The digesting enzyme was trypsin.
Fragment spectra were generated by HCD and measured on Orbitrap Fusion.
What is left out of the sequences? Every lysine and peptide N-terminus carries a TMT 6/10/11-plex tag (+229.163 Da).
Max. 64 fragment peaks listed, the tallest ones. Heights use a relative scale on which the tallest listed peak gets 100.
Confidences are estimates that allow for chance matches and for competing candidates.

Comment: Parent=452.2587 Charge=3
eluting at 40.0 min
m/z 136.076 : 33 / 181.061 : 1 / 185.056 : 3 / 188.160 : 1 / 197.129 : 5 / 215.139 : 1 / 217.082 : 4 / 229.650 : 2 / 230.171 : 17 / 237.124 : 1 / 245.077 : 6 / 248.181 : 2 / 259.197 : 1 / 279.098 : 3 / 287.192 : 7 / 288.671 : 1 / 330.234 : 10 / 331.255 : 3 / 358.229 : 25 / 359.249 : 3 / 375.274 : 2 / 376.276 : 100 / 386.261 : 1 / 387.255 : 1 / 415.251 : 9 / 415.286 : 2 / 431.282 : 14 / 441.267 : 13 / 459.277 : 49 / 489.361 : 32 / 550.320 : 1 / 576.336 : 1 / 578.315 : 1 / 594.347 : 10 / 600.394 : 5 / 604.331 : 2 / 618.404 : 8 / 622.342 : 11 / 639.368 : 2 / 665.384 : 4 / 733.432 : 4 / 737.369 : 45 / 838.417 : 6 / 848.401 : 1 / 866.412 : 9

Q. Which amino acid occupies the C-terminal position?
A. That is lysine (K).

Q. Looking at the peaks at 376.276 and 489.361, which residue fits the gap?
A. Gap: 113.085 | Match: leucine or isoleucine (L/I) | Residue mass: 113.084

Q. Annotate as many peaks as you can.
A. 376.28 y1 +K, 489.36 y2 +I, 618.40 y3 +E, 733.43 y4 +D, 287.19 b1 +G, 358.23 b2 +A, 459.28 b3 +T, 622.34 b4 +Y, 737.37 b5 +D, 866.41 b6 +E, 359.25 y1-NH3, 600.39 y3-H2O, 441.27 b3-H2O, 604.33 b4-H2O, 848.40 b6-H2O, 259.20 a1, 330.23 a2, 431.28 a3, 594.35 a4, 838.42 a6, 217.08 internal-DE-CO, 245.08 internal-DE, 279.10 internal-YD, 136.08 imm. Y, 230.17 whole tag

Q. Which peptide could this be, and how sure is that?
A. GATYDEIK, probability 99%

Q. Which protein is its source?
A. Glyceraldehyde-3-phosphate dehydrogenase 1 (Gapdh1, P07486), residues 249 to 256.

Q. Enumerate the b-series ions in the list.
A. b1, b2, b3, b4, b5 and b6.

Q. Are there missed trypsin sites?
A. None present.